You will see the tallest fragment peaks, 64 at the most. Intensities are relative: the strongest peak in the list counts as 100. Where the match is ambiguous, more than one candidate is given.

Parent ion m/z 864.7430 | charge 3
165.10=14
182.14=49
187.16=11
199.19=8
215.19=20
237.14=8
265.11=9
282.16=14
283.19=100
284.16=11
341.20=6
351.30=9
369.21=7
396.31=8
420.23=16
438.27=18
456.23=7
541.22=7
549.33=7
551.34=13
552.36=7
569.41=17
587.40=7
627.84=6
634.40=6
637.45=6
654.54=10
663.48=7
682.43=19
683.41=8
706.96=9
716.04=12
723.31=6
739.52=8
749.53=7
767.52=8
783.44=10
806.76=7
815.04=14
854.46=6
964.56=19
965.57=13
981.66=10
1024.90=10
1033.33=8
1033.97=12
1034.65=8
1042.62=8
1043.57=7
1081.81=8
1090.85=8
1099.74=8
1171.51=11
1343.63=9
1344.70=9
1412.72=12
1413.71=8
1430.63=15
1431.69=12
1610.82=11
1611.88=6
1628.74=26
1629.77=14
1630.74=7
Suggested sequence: SN[Deamidated]SSGN[Deamidated]LHMAGLTASPTPPSSSIITY - 85% or anything else - 15%
Modified residues: deamidation on N2 and deamidation on N6
Calculated mass: 2591.2061 Da
Error: +0.4 ppm
Explained intensity: 53%
Backbone bonds with an ion: 9 of 25
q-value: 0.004
Protein match: Serine/threonine-protein kinase tousled-like 1 (TLK1, Q9UKI8)
Position in protein: 741-766
Organism: Homo sapiens
Residues whose order the peaks leave open: S1-N6, L7-L12, T13-A14, P16-T17, P18-S22
Annotated peaks:
y1 182.14
y2 283.19
y3 396.31
y9 964.56
b6 549.33
b12 1171.51
b14 1343.63
b15 1430.63
b15++ 716.04
b17 1628.74
b17++ 815.04
b22++ 1042.62
y2-H2O 265.11
y22-H2O++ 1099.74
b13-H2O++ 627.84
b14-H2O++ 663.48
b15-H2O 1412.72
b15-H2O++ 706.96
b17-H2O 1610.82
b18-H2O++ 854.46
a7 634.40
y9 13C 965.57
b14 13C 1344.70
b15-H2O 13C 1413.71
b15 13C 1431.69
b17-H2O 13C 1611.88
b17 13C 1629.77

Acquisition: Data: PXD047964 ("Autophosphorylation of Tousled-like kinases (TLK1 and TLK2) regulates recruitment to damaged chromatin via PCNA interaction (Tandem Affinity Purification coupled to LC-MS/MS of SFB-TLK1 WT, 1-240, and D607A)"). This one is from Homo sapiens. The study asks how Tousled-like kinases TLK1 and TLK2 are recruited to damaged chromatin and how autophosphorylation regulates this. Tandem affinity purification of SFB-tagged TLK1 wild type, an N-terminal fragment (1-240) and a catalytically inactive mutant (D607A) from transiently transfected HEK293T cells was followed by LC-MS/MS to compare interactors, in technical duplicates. Peptides were produced with trypsin as the protease. Which instrument? Orbitrap Fusion Lumos. Low-resolution MS/MS; allow 0.5 m/z on fragment masses.